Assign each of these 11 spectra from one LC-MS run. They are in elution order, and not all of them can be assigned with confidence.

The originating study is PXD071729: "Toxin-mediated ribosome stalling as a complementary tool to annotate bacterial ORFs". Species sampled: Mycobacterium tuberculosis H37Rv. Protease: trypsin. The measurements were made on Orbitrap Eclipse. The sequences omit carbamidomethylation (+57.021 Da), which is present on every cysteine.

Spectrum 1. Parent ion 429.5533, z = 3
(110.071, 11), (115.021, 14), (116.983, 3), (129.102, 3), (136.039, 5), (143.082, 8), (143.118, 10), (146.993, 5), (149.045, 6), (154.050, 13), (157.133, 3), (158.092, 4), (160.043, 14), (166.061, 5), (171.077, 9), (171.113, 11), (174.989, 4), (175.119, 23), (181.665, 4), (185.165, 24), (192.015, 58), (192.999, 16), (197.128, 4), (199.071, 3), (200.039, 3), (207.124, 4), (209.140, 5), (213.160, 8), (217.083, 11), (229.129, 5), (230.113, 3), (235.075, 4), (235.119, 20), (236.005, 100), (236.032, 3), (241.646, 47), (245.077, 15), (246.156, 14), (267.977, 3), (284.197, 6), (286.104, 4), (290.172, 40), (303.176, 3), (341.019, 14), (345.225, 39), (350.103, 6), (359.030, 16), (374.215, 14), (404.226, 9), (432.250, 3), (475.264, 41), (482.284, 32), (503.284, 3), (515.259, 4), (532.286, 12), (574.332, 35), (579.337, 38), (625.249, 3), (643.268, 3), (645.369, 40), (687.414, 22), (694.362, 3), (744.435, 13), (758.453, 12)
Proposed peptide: SDPTTRPGATGAR
Estimated confidence: 85%
Other contenders: something else (prob. 15%)
From protein: Phosphate starvation-inducible protein PsiH (phoH2, A0A2I7W5K2)
Neutral mass: 1285.638 Da
What each peak is:
475.264 y5
175.119 y1
246.156 y2
532.286 y6
404.226 y4
229.129 y2-NH3
158.092 y1-NH3
515.259 y6-NH3
303.176 y3
Likely co-fragmented peptide: SM[Oxidation]DELDPHVAR, 3+, precursor 429.20. Ions: b2 235.075, y3 345.225, b3 350.103, y4 482.284, y5 579.337, y6 694.362

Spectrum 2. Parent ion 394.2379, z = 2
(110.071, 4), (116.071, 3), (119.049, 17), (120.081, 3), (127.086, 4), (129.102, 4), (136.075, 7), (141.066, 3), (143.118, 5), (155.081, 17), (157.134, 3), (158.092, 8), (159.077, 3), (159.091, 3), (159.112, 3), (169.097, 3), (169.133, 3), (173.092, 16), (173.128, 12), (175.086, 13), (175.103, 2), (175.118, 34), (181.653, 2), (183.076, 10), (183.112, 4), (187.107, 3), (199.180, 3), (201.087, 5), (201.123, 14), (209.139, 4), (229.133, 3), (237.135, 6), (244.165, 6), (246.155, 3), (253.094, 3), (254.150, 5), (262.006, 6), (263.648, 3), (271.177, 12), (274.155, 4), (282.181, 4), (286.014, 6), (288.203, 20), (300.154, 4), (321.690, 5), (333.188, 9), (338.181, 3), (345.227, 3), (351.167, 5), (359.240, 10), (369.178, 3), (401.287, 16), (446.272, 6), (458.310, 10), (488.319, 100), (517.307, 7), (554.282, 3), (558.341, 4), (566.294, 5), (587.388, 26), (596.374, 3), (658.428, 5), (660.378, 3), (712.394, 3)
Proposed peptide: ELGSLIR
Estimated confidence: 80%
Other contenders: something else (prob. 20%)
Neutral mass: 786.461 Da
What each peak is:
488.319 y4
175.118 y1
288.203 y2
401.287 y3
271.177 y2-NH3
158.092 y1-NH3
658.428 y6
300.154 b3
369.178 b4-H2O

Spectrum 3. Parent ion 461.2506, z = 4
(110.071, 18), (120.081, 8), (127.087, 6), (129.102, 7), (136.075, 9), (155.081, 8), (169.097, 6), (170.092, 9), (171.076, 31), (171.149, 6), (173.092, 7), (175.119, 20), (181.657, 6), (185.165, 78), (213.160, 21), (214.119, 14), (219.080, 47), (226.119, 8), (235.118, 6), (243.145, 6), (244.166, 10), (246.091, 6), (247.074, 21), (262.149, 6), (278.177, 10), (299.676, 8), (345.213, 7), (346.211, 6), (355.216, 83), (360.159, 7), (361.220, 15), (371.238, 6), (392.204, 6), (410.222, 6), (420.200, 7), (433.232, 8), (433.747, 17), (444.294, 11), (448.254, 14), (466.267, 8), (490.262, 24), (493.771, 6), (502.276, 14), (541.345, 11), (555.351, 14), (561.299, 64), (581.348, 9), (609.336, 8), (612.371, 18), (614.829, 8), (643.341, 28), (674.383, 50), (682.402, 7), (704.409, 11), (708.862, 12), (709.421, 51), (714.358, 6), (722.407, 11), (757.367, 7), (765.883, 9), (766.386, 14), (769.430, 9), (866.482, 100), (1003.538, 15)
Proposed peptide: IVVNMGPQHPSTHGVLR
Estimated confidence: 99%
From protein: NADH-quinone oxidoreductase subunit D (nuoD, P9WJH5)
Neutral mass: 1840.973 Da
What each peak is:
866.482 y8
185.165 a2
643.341 y12^2
213.160 b2
175.119 y1
110.071 H immonium
433.747 y8^2
1003.538 y9
766.386 y14^2+i
502.276 y9^2
708.862 y13^2
444.294 y4
769.430 y7
765.883 y14^2
581.348 y5
614.829 y11^2
420.200 int GPQH
757.367 y14-NH3^2
682.402 y6
410.222 y11^3
Likely co-fragmented peptide: DMLAEVSR, 2+, precursor 460.73. Ions: b2 247.074, y2 262.149, b3 360.159, y3 361.220, y4 490.262, y5 561.299, y6 674.383

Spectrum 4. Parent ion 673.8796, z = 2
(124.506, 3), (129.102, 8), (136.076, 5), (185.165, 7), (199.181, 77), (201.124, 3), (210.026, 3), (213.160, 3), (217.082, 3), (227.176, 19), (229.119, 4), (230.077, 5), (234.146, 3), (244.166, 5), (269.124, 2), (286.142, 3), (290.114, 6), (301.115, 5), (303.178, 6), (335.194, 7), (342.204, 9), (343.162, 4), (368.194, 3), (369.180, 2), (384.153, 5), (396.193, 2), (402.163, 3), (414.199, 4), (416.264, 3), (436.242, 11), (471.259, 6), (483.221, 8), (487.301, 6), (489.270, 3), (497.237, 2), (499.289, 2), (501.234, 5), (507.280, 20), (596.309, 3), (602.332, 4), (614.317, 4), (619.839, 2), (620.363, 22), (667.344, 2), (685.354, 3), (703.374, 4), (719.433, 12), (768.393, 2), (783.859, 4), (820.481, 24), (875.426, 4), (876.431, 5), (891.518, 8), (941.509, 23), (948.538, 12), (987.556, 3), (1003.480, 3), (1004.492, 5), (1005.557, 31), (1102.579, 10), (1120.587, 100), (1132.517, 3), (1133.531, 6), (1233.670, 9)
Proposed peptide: LLDGGATVIATTSK
Estimated confidence: 99%
From protein: Probable fatty acid synthase Fas (Fatty acid synthetase) (fas, P95029)
Neutral mass: 1345.745 Da
What each peak is:
1120.587 y12
199.181 a2
1005.557 y11
820.481 y8
620.363 y6
507.280 y5
227.176 b2
948.538 y10
719.433 y7
436.242 y4
1102.579 y12-H2O
342.204 b3
1233.670 y13
129.102 y1-H2O
891.518 y9
185.165 int VI-CO
335.194 y3
230.077 int DGG
301.115 int DGGA
229.119 int LD
343.162 int LDGG
286.142 int LDG
234.146 y2
213.160 int VI
987.556 y11-H2O
201.124 int TV
489.270 y5-H2O

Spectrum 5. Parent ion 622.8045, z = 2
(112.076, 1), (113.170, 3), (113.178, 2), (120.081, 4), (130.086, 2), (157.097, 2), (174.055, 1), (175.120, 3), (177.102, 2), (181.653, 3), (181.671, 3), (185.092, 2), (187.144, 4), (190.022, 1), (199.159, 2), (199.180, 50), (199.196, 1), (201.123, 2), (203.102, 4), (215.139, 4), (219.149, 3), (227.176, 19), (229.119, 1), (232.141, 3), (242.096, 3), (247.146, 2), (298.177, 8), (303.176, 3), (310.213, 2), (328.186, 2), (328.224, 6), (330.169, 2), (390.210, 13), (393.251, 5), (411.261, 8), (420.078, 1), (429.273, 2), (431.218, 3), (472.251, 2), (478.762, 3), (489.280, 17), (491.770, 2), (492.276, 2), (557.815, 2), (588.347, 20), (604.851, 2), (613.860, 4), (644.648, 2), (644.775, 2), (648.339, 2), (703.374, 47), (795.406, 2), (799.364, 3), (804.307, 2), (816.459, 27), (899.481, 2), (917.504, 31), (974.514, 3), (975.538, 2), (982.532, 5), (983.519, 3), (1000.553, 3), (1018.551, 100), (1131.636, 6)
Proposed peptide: not identified
Neutral mass: 1243.594 Da
Part of the spectrum fits: IITTLDVVSAGR, 2+, precursor 622.86. Ions: y1 175.120, b2 227.176, y2 232.141, y3 303.176, b3 328.224, y4 390.210, b4 429.273, y5 489.280, y6 588.347, y7 703.374, y8 816.459, y9 917.504, y10 1018.551, y11 1131.636

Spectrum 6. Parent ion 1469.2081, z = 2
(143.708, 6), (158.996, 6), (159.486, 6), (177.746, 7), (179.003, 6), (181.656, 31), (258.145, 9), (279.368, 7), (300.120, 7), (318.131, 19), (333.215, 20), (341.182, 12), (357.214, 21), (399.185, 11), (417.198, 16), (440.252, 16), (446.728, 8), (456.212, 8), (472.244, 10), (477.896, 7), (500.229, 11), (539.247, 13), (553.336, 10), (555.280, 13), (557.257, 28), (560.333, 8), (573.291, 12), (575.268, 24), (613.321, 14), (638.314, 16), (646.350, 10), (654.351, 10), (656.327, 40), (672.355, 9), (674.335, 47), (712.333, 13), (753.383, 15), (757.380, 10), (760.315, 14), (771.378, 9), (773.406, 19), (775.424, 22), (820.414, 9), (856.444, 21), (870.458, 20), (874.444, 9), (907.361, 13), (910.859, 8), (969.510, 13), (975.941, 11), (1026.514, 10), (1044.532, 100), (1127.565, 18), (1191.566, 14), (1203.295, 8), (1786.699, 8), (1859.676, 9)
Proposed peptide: TTDVTGVVTLPEGTEM[Oxidation]VM[Oxidation]PGDNTNISVK
Estimated confidence: 90%
From protein: Elongation factor Tu (tuf, P9WNN1)
Neutral mass: 2936.402 Da
What each peak is:
1044.532 y10
674.335 b7
656.327 b7-H2O
557.257 b6-H2O
575.268 b6
775.424 y7
357.214 int VTGV
856.444 b9-H2O
333.215 y3
318.131 b3
773.406 b8
1127.565 y11-CH4SO
417.198 b4
1191.566 y11
969.510 b10-H2O
399.185 b4-H2O
975.941 y18^2
500.229 b5-H2O
1026.514 y10-H2O
874.444 b9
258.145 int VTG
560.333 y5
300.120 b3-H2O

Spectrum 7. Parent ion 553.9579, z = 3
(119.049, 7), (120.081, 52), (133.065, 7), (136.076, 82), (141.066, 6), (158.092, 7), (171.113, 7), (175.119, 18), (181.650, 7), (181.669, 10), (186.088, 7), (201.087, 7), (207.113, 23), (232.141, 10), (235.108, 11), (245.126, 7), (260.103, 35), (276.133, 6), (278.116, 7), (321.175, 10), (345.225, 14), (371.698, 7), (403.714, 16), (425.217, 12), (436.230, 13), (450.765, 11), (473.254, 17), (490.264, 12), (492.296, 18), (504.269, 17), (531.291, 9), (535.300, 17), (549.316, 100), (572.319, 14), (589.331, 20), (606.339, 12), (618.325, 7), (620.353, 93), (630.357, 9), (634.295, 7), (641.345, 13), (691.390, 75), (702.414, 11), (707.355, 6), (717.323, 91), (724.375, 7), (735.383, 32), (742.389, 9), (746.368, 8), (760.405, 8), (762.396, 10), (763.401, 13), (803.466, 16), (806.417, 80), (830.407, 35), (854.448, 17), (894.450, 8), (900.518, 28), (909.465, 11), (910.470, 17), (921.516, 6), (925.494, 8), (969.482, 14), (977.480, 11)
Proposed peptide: LHNAVAEAYAAGFLGR
Estimated confidence: 99%
From protein: NADH-quinone oxidoreductase subunit F (nuoF, P9WIV7)
Neutral mass: 1658.852 Da
What each peak is:
549.316 y5
620.353 y6
136.076 Y immonium
806.417 b8
691.390 y7
120.081 F immonium
735.383 b7
207.113 int AY-CO
175.119 y1
492.296 y4
854.448 y8
535.300 b5
403.714 b8^2
345.225 y3
969.482 b9
436.230 b4
606.339 b6
235.108 int AY
232.141 y2
925.494 y9
186.088 int NA
158.092 y1-NH3
171.113 int AV
201.087 int AE
276.133 int AGF

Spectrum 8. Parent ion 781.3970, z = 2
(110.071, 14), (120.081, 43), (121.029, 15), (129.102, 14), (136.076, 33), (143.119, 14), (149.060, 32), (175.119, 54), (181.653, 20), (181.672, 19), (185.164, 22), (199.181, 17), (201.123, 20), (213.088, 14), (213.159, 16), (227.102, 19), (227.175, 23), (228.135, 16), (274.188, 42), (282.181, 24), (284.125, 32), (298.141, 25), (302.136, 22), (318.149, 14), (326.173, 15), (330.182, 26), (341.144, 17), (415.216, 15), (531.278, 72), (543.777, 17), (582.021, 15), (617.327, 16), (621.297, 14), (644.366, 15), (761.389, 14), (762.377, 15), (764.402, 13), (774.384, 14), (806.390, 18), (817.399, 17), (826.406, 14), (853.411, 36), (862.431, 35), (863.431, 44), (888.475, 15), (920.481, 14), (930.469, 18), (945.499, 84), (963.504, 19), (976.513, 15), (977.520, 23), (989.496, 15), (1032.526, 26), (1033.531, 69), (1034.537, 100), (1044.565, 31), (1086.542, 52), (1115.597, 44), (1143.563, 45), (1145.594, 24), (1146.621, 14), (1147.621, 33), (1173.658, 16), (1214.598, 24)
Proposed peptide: ISFAGPSGDIEEALR
Estimated confidence: 98%
From protein: Valine--pyruvate aminotransferase (aspB, P96847)
Neutral mass: 1560.779 Da
What each peak is:
175.119 y1
1086.542 y10
1143.563 y11
120.081 F immonium
330.182 b3-H2O
1214.598 y12
201.123 b2
543.777 y10^2
617.327 y5
989.496 y9
Likely co-fragmented peptide: VDSLLGITSADVDVR, 2+, precursor 780.42. Ions: y2 274.188, b3 302.136, b4 415.216, y8 862.431, y10 1032.526

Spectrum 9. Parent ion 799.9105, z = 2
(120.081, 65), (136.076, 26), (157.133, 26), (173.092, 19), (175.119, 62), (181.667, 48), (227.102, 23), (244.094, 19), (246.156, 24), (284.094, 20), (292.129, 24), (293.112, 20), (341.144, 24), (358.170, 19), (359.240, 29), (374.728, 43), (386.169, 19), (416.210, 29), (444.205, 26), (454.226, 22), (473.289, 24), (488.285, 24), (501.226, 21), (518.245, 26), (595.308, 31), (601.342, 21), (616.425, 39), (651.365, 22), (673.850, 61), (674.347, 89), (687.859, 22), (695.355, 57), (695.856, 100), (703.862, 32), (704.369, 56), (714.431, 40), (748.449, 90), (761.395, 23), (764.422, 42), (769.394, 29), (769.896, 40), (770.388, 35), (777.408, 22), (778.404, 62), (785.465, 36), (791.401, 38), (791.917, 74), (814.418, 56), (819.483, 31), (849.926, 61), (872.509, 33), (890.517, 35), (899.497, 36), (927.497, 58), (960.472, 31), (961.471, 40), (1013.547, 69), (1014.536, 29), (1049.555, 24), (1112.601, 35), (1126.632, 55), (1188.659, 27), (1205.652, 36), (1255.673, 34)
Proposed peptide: no confident match
Neutral mass: 1597.806 Da

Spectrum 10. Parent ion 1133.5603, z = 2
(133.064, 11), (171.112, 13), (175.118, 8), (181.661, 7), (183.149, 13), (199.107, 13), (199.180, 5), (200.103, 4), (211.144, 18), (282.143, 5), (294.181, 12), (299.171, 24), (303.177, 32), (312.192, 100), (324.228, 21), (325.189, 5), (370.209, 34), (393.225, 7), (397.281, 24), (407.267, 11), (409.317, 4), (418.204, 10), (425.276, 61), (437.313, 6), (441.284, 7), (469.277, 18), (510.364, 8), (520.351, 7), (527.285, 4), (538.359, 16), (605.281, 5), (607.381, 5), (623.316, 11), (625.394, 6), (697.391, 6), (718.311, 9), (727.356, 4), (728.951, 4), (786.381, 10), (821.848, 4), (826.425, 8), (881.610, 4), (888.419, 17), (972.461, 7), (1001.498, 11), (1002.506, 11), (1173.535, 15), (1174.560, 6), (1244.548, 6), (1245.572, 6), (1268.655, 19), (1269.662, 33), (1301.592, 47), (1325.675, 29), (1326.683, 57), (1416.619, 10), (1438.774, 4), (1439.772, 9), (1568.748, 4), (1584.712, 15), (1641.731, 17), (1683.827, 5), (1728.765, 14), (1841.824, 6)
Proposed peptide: TPLIISGPADGASNWYTEFAR
Estimated confidence: 99%
From protein: Protein translocase subunit SecA 1 (secA1, P9WGP5)
Neutral mass: 2265.106 Da
What each peak is:
312.192 b3
425.276 b4
1301.592 y11
397.281 a4
324.228 int PLI
211.144 int PL
1641.731 y15
538.359 b5
1173.535 y9
1584.712 y14
1728.765 y16
183.149 int PL-CO
199.107 b2
171.112 a2
294.181 b3-H2O
407.267 b4-H2O
623.316 y5
1416.619 y12
786.381 y6
510.364 a5
175.118 y1
520.351 b5-H2O
393.225 y3
972.461 y7
437.313 int PLII
625.394 b6
607.381 b6-H2O
Likely co-fragmented peptide: AVQAVLDEIGPAVIGLNADDQR, 2+, precursor 1132.60. Ions: b3 299.171, y2 303.177, b4 370.209, y3 418.204, b5 469.277, b7 697.391, y6 718.311, b8 826.425, y8 888.419, y9 1001.498, y12 1268.655, y13 1325.675, y14 1438.774

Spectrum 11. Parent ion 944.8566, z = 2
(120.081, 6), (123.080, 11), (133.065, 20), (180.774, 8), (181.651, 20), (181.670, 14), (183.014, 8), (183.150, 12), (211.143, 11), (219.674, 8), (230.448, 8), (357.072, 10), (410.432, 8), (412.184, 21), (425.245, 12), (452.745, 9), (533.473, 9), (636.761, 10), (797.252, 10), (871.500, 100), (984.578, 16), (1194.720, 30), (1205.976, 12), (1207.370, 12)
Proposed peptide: no confident match
Neutral mass: 1887.699 Da